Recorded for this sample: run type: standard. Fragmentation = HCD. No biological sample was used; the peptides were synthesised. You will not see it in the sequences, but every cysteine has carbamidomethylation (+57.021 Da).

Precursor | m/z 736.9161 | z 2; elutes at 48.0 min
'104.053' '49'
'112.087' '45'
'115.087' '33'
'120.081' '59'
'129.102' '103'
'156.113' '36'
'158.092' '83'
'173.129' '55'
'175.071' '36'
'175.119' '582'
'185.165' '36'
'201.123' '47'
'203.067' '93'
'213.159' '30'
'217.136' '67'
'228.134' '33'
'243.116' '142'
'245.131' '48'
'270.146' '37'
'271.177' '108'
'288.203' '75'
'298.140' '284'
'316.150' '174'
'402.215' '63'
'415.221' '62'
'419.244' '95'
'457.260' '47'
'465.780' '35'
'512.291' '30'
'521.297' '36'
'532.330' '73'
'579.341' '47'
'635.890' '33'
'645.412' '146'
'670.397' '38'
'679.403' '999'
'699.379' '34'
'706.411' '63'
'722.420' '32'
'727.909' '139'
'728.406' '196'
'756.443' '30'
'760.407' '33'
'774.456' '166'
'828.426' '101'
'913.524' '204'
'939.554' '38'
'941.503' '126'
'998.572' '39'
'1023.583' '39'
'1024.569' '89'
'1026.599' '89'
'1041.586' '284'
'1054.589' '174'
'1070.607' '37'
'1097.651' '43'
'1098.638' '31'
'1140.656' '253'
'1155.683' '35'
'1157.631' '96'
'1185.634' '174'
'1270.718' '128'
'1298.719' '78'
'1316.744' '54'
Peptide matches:
- DSIVQRELLMLR (0.99)
PTMs: none; Observed mass: 1471.818 Da
Explained peaks: {"175.119": "y1", "288.203": "y2", "419.244": "y3", "532.330": "y4", "645.412": "y5", "774.456": "y6", "465.780": "y7++", "579.341": "y9++", "635.890": "y10++", "679.403": "y11++", "203.067": "b2", "316.150": "b3", "415.221": "b4", "699.379": "b6", "828.426": "b7", "941.503": "b8", "1054.589": "b9", "1185.634": "b10", "1298.719": "b11", "158.092": "y1-NH3", "271.177": "y2-NH3", "402.215": "y3-NH3", "756.443": "y6-H2O", "913.524": "y7-NH3", "1041.586": "y8-NH3", "521.297": "y8-NH3++", "1140.656": "y9-NH3", "670.397": "y11-H2O++", "298.140": "b3-H2O", "175.071": "a2", "1026.599": "a9", "1157.631": "a10", "1270.718": "a11", "727.909": "parent-H2O++", "728.406": "parent-NH3++", "173.129": "int. SI-CO", "185.165": "int. IV-CO", "201.123": "int. SI", "213.159": "int. IV", "217.136": "int. LM-CO", "228.134": "int. VQ", "245.131": "int. LM", "104.053": "immonium M", "112.087": "immonium R-NH3"}